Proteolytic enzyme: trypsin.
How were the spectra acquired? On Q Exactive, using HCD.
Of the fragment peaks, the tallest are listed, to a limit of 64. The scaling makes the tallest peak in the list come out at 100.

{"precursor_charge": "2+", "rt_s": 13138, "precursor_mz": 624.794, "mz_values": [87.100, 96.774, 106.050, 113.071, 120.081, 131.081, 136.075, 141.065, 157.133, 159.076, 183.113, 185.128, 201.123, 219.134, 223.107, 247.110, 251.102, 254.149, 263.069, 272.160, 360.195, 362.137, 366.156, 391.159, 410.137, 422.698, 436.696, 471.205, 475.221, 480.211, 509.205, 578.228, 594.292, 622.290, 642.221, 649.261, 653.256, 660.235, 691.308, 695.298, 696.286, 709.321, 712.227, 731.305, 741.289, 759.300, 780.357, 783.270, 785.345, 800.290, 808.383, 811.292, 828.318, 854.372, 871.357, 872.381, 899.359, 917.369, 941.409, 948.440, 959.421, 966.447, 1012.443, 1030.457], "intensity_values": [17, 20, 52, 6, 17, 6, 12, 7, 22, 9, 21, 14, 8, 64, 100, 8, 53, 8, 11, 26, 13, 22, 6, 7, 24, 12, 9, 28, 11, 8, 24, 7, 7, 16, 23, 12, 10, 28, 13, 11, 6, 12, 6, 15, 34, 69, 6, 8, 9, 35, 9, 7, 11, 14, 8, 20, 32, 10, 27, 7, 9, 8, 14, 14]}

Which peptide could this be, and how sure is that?
SYFDM(+15.99)VISAIS, probability 99%

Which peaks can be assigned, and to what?
223.107: a2, 759.300: b6, 219.134: y2, 251.102: b2, 106.050: y1, 741.289: b6-18, 660.235: b5, 941.409: b8-18, 272.160: y3-18, 410.137: FDM(+15.99) internal, 509.205: FDM(+15.99)V internal, 642.221: b5-18, 157.133: AI-28 internal, 362.137: DM(+15.99)V internal, 872.381: b7, 120.081: imm. F, 731.305: a6, 185.128: AI internal, 1030.457: b9, 1012.443: b9-18, 854.372: b7-18, 360.195: M(+15.99)VI internal, 136.075: imm. Y, 475.221: DM(+15.99)VI internal, 695.298: b6-64, 263.069: DM(+15.99) internal, 159.076: SA internal, 808.383: b7-64, 959.421: b8, 247.110: M(+15.99)V internal, 201.123: y2-18, 141.065: SA-18 internal, 131.081: SA-28 internal

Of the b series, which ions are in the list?
b2, b5, b6, b7, b8 and b9.

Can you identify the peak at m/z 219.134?
The peak at m/z 219.134 comes from y2, that is, the last 2 residues (IS), charge 1+.

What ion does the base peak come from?
It is a2 at m/z 223.107: the first 2 residues (SY), charge 1+, minus CO.